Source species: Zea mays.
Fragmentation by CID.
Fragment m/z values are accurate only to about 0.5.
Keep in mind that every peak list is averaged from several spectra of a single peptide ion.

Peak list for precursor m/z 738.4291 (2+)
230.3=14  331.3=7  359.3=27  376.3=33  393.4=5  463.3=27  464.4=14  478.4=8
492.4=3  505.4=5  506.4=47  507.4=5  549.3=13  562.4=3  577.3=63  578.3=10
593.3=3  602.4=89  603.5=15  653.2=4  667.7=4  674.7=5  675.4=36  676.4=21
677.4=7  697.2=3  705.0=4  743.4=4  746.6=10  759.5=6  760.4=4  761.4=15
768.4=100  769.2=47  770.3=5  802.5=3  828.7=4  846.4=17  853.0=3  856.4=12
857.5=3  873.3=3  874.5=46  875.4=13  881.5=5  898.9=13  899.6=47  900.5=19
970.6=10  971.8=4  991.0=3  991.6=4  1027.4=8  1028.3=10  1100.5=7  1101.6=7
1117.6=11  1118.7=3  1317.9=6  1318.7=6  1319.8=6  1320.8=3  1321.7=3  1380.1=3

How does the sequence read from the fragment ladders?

At charge 2+, a precursor m/z of 738.4291 gives a neutral mass of 1474.844 Da.

y ladder from the C-terminus, baseline water + proton = 19.018:
y1 376.3: +357.3 = K(+229.16)
y2 505.4: +129.1 = E
y3 602.4: +97.0 = P
y5 802.5: +200.1 = a mass that would fit A + E, or C + P, or L/I + S, or T + V
y6 899.6: +97.1 = P
y7 970.6: +71.0 = A
y8 1117.6: +147.0 = F
Step from the last y ion to MH+: 358.3 = E with the terminal +229.16

b ladder, read from the N-terminal end, beginning with a proton (1.007):
b2 506.4: +505.4 = a mass that would fit E + F, or E + M(+15.99), or L/I + Y, after taking off the terminal +229.16
b3 577.3: +70.9 = A
b5 761.4: +184.1 = a mass that would fit A + L/I, or P + S
b6 874.5: +113.1 = L/I
b8 1100.5: +226.0 = a mass that would fit E + P, or L/I + L/I
Whole peptide (MH+, less water) minus the last b ion: 357.3 = K(+229.16)

Between the cleavages of b 761.4 and y 802.5, by the precursor mass: 87.0 = S

The peptide assignment is (tmt)-EFAPSIPEK(tmt), for which the calculated mass is 1474.844 Da. The mass differences alone cannot distinguish L from I.

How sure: almost certain, 99%
Peak labels: 331.3 is a1, 359.3 is b1 or y1-NH3, 376.3 is y1, 478.4 is a2, 505.4 is y2, 506.4 is b2, 507.4 is b2 isotope, 549.3 is a3, 577.3 is b3, 578.3 is b3 isotope, 602.4 is y3, 603.5 is y3 isotope, 743.4 is b5-H2O, 761.4 is b5, 802.5 is y5, 856.4 is b6-H2O, 874.5 is b6, 875.4 is b6 isotope, 881.5 is y6-H2O, 899.6 is y6, 900.5 is y6 isotope, 970.6 is y7, 1100.5 is b8, 1117.6 is y8, 1118.7 is y8 isotope